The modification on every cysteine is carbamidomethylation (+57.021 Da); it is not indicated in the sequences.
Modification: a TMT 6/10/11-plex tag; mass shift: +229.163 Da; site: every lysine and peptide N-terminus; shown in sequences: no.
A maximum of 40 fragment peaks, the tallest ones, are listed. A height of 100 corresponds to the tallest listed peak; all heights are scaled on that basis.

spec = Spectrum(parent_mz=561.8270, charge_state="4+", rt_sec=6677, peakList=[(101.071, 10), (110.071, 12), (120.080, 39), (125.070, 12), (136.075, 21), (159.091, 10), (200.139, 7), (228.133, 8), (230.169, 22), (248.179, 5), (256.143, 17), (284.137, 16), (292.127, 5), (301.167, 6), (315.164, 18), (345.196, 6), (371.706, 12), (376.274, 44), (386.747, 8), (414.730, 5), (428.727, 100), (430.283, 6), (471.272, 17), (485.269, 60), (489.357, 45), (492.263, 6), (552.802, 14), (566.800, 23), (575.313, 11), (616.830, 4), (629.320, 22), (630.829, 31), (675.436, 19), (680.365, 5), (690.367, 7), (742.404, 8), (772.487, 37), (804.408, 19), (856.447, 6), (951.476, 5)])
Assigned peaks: {"y1 +K": 376.27, "y2 +L": 489.36, "y3 +W": 675.44, "y4 +P": 772.49, "y4++": 386.75, "b1 +D": 345.20, "b2 +F": 492.26, "b3 +H": 629.32, "b3++": 315.16, "b4 +I": 742.40, "b4++": 371.71, "b5 +N": 856.45, "b5++": 428.73, "b6++ +L": 485.27, "b7++ +Y": 566.80, "b8++ +Q": 630.83, "b9++ +V": 680.37, "internal-IN-CO": 200.14, "internal-IN": 228.13, "internal-PW-CO": 256.14, "internal-PW": 284.14, "internal-YQ": 292.13, "imm(Q)": 101.07, "imm(H)": 110.07, "imm(F)": 120.08, "imm(Y)": 136.08, "imm(W)": 159.09, "whole tag": 230.17}
Sequences that fit:
1. DFHINLYQVLPWLK | near certain, 99%
Mods: only the fixed ones; Molecular formula: C104[13C]8H168N22[15N]2O24; Monoisotopic mass: 2243.2872 Da; Mass error: -3.7 ppm; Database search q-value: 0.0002; Protein: Complement factor B (CFB, P81187); Residues: 737-750; Order not shown by the fragments: none

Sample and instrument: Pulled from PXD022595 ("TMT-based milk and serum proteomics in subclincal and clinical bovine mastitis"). Sampled organism(s): Bos taurus. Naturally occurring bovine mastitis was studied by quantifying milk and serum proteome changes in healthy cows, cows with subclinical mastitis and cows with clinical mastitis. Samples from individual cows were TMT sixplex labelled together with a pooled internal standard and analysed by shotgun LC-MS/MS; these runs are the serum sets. Conditions of this sample: material: serum. Protein cleavage by trypsin. The instrument was Q Exactive.